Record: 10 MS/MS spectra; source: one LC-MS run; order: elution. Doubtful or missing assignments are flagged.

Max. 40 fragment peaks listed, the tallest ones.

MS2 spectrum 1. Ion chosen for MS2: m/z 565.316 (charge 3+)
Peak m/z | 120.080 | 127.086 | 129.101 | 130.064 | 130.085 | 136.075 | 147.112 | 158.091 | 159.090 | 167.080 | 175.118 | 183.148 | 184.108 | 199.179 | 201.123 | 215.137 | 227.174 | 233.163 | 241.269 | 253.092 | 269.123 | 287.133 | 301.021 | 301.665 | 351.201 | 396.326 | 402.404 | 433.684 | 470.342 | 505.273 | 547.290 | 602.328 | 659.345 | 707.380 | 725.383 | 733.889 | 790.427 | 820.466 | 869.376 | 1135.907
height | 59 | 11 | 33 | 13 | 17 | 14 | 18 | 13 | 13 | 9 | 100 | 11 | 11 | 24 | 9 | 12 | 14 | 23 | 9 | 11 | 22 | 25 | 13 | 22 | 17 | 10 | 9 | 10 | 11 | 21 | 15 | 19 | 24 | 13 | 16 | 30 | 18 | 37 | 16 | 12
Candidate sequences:
1. LLGPRPADLTGPSTAAR selected as M+1: strong
Molecular formula: C73H125N23O23
Intensity explained: 45%
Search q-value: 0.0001
Protein's organism: Nitrospira moscoviensis
Residues the ladder does not order: G3-D8, L9-T10, S13-A16
Annotation: 175.118 y1 | 820.466 b8 | 733.889 y15^2+ | 659.345 y7 | 199.179 a2 | 301.665 y6^2+ | 505.273 y5 | 602.328 y6 | 790.427 y16^2+ | 725.383 y15-NH3^2+ | 227.174 b2 | 158.091 y1-NH3 | 215.137 LT internal

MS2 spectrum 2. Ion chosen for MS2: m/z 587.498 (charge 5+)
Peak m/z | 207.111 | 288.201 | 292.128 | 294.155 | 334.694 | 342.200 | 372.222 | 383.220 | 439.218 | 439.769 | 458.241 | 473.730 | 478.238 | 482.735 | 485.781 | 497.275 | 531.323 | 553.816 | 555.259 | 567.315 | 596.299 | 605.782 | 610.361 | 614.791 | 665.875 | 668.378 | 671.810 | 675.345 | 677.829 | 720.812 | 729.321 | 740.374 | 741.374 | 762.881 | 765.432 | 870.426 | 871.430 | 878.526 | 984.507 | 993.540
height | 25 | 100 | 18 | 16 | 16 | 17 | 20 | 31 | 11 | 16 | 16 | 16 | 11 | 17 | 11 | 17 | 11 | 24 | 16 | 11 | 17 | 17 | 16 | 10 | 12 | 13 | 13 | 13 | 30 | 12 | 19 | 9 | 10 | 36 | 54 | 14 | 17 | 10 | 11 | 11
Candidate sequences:
1. HGVMTTIHSYTNDQQLLDLPHKDLR selected as M+1: strong
Molecular formula: C127H202N38O40S
Intensity explained: 66%
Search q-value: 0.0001
Protein's organism: Nitrospira moscoviensis
Residues the ladder does not order: H1-V3, M4-I7, Y10-T11, K22-D23, L24-R25
Annotation: 288.201 y2 | 765.432 y6 | 383.220 y6^2+ | 553.816 y9^2+ | 729.321 b13^2+ | 605.782 b11-H2O^2+ | 342.200 LLD internal | 497.275 y8^2+ | 482.735 b9^2+ | 610.361 y10^2+ | 334.694 y5^2+ | 473.730 b9-H2O^2+ | 294.155 b3 | 555.259 b10-H2O^2+ | 671.810 b12^2+ | 668.378 y5 | 720.812 b13-NH3^2+ | 665.875 y11-NH3^2+ | 993.540 y8 | 478.238 PHKD internal | 531.323 y4 | 439.218 b8^2+ | 878.526 y7 | 614.791 b11^2+ | 741.374 b7 M+1 | 740.374 b7

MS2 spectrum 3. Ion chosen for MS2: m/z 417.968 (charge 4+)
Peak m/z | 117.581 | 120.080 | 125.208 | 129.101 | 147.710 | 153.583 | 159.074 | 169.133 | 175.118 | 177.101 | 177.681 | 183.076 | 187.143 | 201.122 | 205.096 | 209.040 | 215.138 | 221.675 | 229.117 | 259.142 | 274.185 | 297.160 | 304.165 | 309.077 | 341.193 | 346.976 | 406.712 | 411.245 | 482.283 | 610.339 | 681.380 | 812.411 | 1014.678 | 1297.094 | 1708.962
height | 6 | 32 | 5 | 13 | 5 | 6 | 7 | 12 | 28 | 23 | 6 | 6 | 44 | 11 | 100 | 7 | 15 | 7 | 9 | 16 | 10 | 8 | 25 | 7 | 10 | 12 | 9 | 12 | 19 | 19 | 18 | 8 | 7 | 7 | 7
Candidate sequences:
1. TLLDANDLMAQAHVR selected as M+1: very strong
Molecular formula: C70H118N22O23S
Intensity explained: 37%
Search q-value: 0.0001
Protein's organism: Nitrospira moscoviensis
Residues the ladder does not order: T1-L2, L3-L8
Annotation: 187.143 a2 | 175.118 y1 | 482.283 y4 | 610.339 y5 | 681.380 y6 | 215.138 b2 | 411.245 y3 | 274.185 y2 | 341.193 y6^2+ | 406.712 y7^2+ | 812.411 y7 | 297.160 y5-NH3^2+

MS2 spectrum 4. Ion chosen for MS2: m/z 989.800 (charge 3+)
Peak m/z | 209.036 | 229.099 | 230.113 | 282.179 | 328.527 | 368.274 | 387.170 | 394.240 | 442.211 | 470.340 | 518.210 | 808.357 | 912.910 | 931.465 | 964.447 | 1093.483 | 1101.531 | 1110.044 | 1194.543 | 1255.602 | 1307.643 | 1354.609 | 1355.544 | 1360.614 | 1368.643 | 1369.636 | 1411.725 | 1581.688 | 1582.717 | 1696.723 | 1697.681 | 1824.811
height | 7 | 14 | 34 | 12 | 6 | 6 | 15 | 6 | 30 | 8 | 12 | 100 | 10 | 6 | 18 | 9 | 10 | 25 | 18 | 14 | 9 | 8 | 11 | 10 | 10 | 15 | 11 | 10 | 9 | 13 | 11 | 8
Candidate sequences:
1. TQPMTGMPLALKDNLC[Carbamidomethyl]TEGVPTTC[Carbamidomethyl]SSR selected as M+2: strong
Molecular formula: C121H205N35O43S4
Intensity explained: 65%
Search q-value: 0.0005
Protein's organism: Nitrospira moscoviensis
Residues the ladder does not order: T1-Q2, P3-M7, P8-L11, N14-C16, G19-V20, P21-R27
Annotation: 808.357 y7 | 230.113 b2 | 1110.044 y20^2+ | 964.447 y9 | 1194.543 y11 | 387.170 PMTG internal | 229.099 PM internal | 1696.723 y15 | 518.210 PMTGM internal | 282.179 PLA internal | 1581.688 y14 | 1101.531 y20-NH3^2+ | 912.910 y16^2+ | 1368.643 y25^2+ | 1093.483 y10 | 1824.811 y16

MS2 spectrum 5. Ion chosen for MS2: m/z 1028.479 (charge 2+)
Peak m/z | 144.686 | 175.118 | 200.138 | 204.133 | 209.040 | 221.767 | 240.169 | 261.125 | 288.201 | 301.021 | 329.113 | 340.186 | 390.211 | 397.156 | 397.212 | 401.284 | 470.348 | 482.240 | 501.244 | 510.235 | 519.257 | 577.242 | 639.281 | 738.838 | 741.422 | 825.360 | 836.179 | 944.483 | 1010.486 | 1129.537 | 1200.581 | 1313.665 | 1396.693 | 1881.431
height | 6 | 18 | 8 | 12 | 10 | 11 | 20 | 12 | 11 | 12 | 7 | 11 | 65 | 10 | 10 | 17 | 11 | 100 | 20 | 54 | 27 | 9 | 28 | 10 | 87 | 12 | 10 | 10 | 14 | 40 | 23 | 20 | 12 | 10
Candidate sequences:
1. MTNTFM[Oxidation]LAGESDPQDIIR selected as M+1: strong
Molecular formula: C86H139N23O31S2
Intensity explained: 32%
Protein's organism: Nitrospira moscoviensis
Residues the ladder does not order: M1-M6, G9-D12, P13-D15
Annotation: 741.422 y6 | 1129.537 y10 | 1200.581 y11 | 1313.665 y12 | 175.118 y1 | 401.284 y3 | 1396.693 y13-CH4SO | 288.201 y2 | 577.242 b5-H2O

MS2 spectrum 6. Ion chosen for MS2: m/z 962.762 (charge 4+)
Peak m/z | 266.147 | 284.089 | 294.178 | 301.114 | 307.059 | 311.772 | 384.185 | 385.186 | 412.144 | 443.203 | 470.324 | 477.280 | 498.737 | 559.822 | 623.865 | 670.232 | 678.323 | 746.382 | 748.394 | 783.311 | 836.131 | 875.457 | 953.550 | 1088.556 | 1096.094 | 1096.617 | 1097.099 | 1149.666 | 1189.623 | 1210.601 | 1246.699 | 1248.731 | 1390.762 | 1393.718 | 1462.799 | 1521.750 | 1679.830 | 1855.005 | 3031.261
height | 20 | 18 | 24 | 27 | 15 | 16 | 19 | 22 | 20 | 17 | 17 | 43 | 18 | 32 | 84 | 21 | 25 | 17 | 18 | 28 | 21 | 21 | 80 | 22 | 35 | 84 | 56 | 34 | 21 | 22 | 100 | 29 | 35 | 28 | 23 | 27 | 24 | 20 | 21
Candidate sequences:
1. QGDQEELLTLAVTEKPPAPAGPAAAGSPPVPAQGSPLRK selected as M+2: weak
Annotation: 623.865 y12^2+ | 953.550 y9 | 477.280 y9^2+ | 1096.094 y24^2+ | 1390.762 y14 | 1149.666 y11 | 783.311 b7-NH3 | 301.114 b3 | 294.178 PPV internal | 670.232 b6-NH3 | 266.147 PPA internal | 412.144 b4-NH3 | 284.089 b3-NH3

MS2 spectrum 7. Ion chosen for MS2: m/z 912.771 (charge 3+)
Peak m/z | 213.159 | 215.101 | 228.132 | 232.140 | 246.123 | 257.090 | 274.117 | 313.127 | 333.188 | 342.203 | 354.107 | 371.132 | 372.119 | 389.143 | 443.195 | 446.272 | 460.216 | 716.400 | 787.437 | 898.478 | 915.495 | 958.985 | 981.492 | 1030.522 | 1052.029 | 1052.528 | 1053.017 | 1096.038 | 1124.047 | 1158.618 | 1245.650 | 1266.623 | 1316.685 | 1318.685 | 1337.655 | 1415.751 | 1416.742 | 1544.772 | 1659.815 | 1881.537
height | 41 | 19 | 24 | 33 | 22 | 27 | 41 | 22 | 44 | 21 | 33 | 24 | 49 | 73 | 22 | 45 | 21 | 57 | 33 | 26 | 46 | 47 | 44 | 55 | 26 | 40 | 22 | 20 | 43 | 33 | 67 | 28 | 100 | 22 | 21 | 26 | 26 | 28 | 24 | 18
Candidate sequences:
1. WSDVGSWGSLDEVASKDQAGNVITGR selected as M+2: very strong
Molecular formula: C117H180N34O42
Intensity explained: 70%
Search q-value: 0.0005
Protein's organism: Nitrospira moscoviensis
Residues the ladder does not order: W1-S2, G5-S6, G8-L10, D11-E12, G20-V22, G25-R26
Annotation: 1316.685 y13 | 389.143 b3 | 1245.650 y12 | 716.400 y7 | 1030.522 y10 | 958.985 y19^2+ | 915.495 y9 | 446.272 y4 | 333.188 y3 | 1124.047 y22^2+ | 274.117 b2 | 213.159 VI internal | 1052.528 y20^2+ M+1 | 232.140 y2 | 1158.618 y11 | 787.437 y8 | 1052.029 y20^2+ | 1416.742 y14 M+1 | 1415.751 y14 | 898.478 y9-NH3 | 1659.815 y16 | 371.132 b3-H2O | 246.123 a2 | 215.101 DV internal

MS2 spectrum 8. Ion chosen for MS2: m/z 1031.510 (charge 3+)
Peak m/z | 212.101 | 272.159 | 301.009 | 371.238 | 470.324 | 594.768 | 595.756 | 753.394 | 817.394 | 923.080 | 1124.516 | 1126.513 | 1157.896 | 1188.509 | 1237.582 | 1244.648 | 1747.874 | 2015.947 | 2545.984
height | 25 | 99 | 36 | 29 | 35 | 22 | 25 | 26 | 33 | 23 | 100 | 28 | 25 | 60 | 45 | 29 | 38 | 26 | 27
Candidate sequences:
1. SLALQGADILC[Carbamidomethyl]HPSNLVLPNC[Carbamidomethyl]PDSM[Oxidation]PVR selected as M+2: weak
Annotation: 1124.516 y10-CH4SO | 272.159 b3 | 1188.509 y10 | 1747.874 y16-CH4SO | 817.394 y7 | 371.238 y3 | 594.768 y10^2+

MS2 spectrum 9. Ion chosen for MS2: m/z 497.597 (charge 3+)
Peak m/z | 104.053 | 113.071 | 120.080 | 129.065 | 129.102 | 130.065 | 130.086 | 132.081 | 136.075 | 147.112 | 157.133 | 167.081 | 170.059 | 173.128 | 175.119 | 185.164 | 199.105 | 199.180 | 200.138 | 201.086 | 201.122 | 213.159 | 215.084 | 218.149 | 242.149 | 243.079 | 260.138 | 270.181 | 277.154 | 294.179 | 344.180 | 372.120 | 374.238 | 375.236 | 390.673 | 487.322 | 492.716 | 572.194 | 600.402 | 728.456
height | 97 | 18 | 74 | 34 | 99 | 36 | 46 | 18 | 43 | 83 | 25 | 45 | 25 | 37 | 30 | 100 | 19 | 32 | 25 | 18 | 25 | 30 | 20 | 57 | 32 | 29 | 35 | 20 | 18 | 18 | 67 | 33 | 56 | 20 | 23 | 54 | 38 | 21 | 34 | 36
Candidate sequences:
1. EMEALGMGALLGVAK selected as M+1: strong
Molecular formula: C64H112N16O20S2
Intensity explained: 46%
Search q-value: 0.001
Protein's organism: Nitrospira moscoviensis
Residues the ladder does not order: E1-M7, G8-A9, G12-V13
Annotation: 129.102 y1-H2O | 104.053 immonium M | 147.112 y1 | 218.149 y2 | 374.238 y4 | 487.322 y5 | 130.086 y1-NH3 | 728.456 y8 | 600.402 y6 | 372.120 b3-H2O | 242.149 ALG internal | 243.079 b2-H2O | 201.122 y2-NH3 | 200.138 y2-H2O | 270.181 LGV internal

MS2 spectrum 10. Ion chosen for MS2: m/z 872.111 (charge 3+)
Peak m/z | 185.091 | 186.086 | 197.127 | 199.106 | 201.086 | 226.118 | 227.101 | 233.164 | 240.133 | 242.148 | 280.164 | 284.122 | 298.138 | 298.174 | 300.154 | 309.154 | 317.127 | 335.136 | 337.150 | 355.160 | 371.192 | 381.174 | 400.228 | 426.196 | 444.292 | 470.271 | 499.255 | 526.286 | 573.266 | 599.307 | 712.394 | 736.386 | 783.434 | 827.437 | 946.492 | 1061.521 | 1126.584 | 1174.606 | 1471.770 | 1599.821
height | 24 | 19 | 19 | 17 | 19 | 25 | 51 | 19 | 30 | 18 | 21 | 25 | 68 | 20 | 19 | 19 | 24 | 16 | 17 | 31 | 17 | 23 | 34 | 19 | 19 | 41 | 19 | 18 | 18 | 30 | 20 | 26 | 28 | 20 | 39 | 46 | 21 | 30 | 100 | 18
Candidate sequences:
1. AGPEAFAGLEAGAPSLLDYALEHSVK selected as M+1: very strong
Molecular formula: C118H181N29O38
Intensity explained: 74%
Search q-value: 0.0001
Protein's organism: Nitrospira moscoviensis
Residues the ladder does not order: A1-P3, A7-A11, G12-A13, P14-L16, H23-K26
Annotation: 1471.770 y13 | 298.138 PEA internal | 227.101 PE internal | 1061.521 y9 | 470.271 y4 | 946.492 y8 | 355.160 b4 | 1174.606 y10 | 599.307 y5 | 783.434 y7 | 736.386 y13^2+ | 226.118 b3 | 284.122 GPE internal | 185.091 PS internal | 280.164 PSL-H2O internal | 298.174 PSL internal | 712.394 y6 | 426.196 b5 | 300.154 GLE internal | 201.086 EA internal | 526.286 PSLLD internal | 1599.821 y15 | 573.266 b6 | 242.148 AGL internal | 371.192 AGLE internal | 199.106 PE-CO internal | 337.150 b4-H2O

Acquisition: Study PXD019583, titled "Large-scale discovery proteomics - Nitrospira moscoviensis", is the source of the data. Sample source (organism): Nitrospira moscoviensis. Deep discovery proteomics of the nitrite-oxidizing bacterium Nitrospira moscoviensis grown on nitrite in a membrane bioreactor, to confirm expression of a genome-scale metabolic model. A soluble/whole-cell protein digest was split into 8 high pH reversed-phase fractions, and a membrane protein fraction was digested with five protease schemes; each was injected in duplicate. Experimental condition: run type: fraction series; strain: M-1; genome: NZ_CP011801.1; material: cells; medium: NOB mineral salts medium with nitrite; setting: membrane bioreactor, steady state; extract: soluble protein fraction, high pH reversed-phase fractionated; fraction: high pH fraction 6. Cleavage enzyme: trypsin. Data were collected on Q Exactive.